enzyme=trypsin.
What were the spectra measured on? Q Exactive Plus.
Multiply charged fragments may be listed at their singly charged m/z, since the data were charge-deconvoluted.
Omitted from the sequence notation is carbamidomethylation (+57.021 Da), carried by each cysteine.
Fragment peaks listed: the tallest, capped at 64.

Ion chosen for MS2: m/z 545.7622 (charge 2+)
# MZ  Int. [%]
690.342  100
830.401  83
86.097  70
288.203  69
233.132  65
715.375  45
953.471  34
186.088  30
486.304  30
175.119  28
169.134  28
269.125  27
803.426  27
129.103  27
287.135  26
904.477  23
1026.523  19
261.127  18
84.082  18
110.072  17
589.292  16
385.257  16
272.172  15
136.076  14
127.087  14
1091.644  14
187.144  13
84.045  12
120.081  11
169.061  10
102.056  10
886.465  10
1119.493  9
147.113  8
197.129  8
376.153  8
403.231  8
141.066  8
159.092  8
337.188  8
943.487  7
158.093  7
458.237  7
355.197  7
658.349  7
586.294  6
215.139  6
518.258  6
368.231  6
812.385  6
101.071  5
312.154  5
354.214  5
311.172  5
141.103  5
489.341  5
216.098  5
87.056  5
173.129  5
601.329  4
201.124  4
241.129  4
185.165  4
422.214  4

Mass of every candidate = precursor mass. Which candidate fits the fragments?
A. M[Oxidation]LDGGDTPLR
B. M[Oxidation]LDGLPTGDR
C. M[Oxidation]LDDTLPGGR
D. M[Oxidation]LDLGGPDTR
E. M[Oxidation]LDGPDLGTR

Which one? A, M[Oxidation]LDGGDTPLR.

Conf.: confident
Annotation:
  86.097 immonium L/I
  158.093 y1-NH3
  175.119 y1
  197.129 b2-CH4SO
  233.132 a2
  261.127 b2
  288.203 y2
  312.154 b3-CH4SO
  368.231 y3-NH3
  376.153 b3
  385.257 y3
  486.304 y4
  601.329 y5
  658.349 y6
  715.375 y7
  812.385 y8-H2O
  830.401 y8
  943.487 y9